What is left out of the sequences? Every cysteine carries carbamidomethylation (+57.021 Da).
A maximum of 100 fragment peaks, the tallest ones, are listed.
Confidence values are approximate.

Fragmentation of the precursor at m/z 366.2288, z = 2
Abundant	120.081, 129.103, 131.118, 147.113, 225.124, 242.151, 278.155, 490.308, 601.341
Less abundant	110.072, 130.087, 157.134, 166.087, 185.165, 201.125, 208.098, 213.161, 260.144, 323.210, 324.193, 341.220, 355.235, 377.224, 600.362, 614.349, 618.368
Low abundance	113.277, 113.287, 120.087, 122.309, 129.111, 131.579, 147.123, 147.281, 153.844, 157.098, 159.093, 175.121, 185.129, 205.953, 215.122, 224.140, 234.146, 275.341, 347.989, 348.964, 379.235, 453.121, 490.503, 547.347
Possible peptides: {"IQLVMK": 0.70, "LQLVMK": 0.30}
These differ only by I and L, which have the same mass.
Matched peaks (first sequence): y1-H2O (129.103), y1-NH3 (130.087), y1 (147.113), int LV-CO (185.165), int LV (213.161), b2-H2O (224.140), b2-NH3 (225.124), b2 (242.151), y2-H2O (260.144), y2 (278.155), int QLV (341.220), b3 (355.235), y3 (377.224), y4 (490.308), y5-NH3 (601.341), y5 (618.368)

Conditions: The biological source of the sample is Homo sapiens. The sample was digested using trypsin. The data were collected using HCD fragmentation.